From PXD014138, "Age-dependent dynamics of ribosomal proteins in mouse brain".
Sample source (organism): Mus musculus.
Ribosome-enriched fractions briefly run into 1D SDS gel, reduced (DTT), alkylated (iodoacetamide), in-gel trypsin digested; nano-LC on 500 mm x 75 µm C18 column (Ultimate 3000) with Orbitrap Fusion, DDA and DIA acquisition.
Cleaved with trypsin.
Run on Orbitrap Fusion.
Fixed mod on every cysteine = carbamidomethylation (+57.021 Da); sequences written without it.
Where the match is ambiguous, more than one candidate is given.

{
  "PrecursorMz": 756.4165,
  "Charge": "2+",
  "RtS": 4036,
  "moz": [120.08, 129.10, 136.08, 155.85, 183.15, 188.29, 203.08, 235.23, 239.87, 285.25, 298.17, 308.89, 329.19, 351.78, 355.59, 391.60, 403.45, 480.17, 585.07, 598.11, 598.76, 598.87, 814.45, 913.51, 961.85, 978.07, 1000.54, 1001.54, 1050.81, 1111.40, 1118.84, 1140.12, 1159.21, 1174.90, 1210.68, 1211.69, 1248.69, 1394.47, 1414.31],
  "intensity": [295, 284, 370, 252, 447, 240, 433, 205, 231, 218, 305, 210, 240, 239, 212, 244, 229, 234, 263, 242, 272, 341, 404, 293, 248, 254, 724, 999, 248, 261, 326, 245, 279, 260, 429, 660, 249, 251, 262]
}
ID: MAVPISVSNPDLLR
Chance of being right: 0.90
Lower-ranked matches: none in contention
Mods: none
Theoretical neutral mass: 1510.8177 Da
Precursor error: +0.5 ppm
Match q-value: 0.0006
Protein match: Acetyl-CoA carboxylase 2 (Acacb, E9Q4Z2)
Residues: 1325-1338
Protein's organism: Mus musculus
Measured neutral mass: 1510.818 Da
Order not shown by the fragments: M1-A2, P4-I5, S8-R14
Explained peaks:
* 203.08 = b(2)
* 814.45 = y(7)
* 913.51 = y(8)
* 1000.54 = y(9)
* 1210.68 = y(11)